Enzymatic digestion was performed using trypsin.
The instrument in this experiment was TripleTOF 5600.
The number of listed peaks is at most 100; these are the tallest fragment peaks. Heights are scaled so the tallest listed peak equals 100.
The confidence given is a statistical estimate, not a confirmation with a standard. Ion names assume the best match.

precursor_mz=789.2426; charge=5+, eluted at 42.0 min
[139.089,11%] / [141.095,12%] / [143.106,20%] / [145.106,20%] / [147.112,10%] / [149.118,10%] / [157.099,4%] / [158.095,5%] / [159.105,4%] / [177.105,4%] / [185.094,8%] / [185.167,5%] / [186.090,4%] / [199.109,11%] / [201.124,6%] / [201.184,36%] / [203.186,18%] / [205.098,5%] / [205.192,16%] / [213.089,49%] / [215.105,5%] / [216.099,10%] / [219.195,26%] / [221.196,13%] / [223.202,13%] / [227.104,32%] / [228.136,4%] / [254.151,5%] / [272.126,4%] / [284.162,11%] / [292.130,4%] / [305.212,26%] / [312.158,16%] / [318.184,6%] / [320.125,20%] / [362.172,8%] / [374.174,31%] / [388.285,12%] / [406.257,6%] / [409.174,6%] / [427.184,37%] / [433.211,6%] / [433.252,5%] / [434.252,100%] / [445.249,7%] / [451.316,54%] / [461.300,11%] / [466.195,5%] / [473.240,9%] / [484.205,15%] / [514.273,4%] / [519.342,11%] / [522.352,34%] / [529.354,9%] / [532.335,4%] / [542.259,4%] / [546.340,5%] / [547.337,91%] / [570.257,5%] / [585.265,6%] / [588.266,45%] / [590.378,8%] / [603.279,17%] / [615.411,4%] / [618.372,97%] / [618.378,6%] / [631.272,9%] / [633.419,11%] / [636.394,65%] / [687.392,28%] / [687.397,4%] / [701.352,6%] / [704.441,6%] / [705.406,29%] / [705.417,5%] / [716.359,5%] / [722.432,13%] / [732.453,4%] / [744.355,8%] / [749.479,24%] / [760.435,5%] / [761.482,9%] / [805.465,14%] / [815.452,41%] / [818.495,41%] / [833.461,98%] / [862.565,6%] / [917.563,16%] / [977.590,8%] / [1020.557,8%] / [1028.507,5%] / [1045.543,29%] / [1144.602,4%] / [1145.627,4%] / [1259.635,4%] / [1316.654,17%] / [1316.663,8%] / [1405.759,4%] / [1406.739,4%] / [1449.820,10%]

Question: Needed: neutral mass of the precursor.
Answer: With 1.00728 as the proton mass, (m/z − 1.00728) × 5 = 3941.177 Da.

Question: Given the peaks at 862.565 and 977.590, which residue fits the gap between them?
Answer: Difference 115.025, in line with aspartate (D) (residue mass 115.027).

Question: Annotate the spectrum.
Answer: y1 451.32, y2 522.35, y3 636.39, y4 749.48, y5 862.57, y6 977.59, y10 1449.82, b1 434.25, b2 547.34, b3 618.38, b4 705.41, b5 833.46, b7 1045.54, b8 1144.60, b9 1259.64, b10 1316.66, y4-NH3 732.45, b4-H2O 687.40, b5-H2O 815.45, b7-NH3 1028.51, a1 406.26, a2 519.34, a3 590.38, a5 805.47, internal-GAS 216.10, internal-DGF 320.13, internal-FVD 362.17, internal-PDVD 427.18, internal-PEFV 473.24, internal-PDVDG 484.21, internal-PEFVD 588.27, internal-SLK(itraq8)-H2O 615.41, internal-PDVDGF 631.27, internal-SLK(itraq8) 633.42, internal-PEFVDI 701.35, tag ion 305.21

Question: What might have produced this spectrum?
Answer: (itraq8)-ELASQPDVDGFLVGGASLK(itraq8)PEFVDIINAK(itraq8) (confident)

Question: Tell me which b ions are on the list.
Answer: b1, b2, b3, b4, b5, b7, b8, b9 and b10.

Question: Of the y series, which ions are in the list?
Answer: y1, y2, y3, y4, y5, y6 and y10.

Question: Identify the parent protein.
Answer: Triosephosphate isomerase (USP5, A0ABI7XRR2), residues 1061 to 1089.

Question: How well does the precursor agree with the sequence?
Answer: We calculate m/z 789.2456, so the error is -3.8 ppm.